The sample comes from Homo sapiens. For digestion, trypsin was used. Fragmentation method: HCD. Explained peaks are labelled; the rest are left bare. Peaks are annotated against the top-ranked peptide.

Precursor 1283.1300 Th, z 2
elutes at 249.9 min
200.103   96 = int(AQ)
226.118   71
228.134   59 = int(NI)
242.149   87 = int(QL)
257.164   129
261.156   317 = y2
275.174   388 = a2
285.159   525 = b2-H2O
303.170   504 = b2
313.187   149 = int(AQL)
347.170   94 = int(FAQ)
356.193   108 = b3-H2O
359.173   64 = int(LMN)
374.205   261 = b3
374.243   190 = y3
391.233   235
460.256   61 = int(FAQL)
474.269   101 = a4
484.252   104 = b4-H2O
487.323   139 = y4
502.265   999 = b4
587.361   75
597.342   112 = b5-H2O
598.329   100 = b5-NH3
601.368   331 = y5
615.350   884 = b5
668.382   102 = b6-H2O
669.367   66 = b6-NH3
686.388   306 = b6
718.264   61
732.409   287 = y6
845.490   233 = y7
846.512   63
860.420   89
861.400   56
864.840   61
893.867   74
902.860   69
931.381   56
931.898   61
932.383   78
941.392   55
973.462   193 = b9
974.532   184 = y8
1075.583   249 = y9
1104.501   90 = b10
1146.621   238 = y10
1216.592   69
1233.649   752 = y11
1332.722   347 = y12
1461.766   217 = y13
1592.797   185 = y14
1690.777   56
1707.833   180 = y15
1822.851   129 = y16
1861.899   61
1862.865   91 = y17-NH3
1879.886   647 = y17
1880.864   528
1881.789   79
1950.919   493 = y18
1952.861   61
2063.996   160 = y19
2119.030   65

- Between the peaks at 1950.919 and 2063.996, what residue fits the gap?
  Measured gap 113.077 versus residue mass 113.084: a match to leucine or isoleucine (L/I).

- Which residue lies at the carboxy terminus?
  K = lysine.

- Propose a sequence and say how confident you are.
  (+42.01)-LFAQLAGDDMEVSATELMNILNK (confidence 99%)

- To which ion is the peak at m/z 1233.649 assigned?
  The peak at m/z 1233.649 belongs to y11, i.e. the last 11 residues (SATELMNILNK), charge 1+.